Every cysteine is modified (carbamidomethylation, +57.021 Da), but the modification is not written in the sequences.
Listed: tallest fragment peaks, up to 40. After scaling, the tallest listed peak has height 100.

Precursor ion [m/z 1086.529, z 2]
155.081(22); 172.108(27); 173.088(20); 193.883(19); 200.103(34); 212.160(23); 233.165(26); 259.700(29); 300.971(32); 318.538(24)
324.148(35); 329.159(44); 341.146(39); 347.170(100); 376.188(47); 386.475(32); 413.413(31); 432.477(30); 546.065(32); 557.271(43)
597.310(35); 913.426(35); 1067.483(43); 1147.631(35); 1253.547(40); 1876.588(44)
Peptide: QAFLDAPNEFGNTGLHWAAL
Conf.: 60%
Peak labels: a2 172.108, b2 200.103, b3-18 329.159, internal PNE 341.146, b3 347.170, internal FLD 376.188, b5-18 557.271, y5 597.310

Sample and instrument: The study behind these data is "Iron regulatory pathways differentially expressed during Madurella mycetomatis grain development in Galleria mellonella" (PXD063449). Sample source (organism): Madurella mycetomatis. Peptides were generated by digestion with trypsin. Which instrument and fragmentation? Q Exactive and HCD.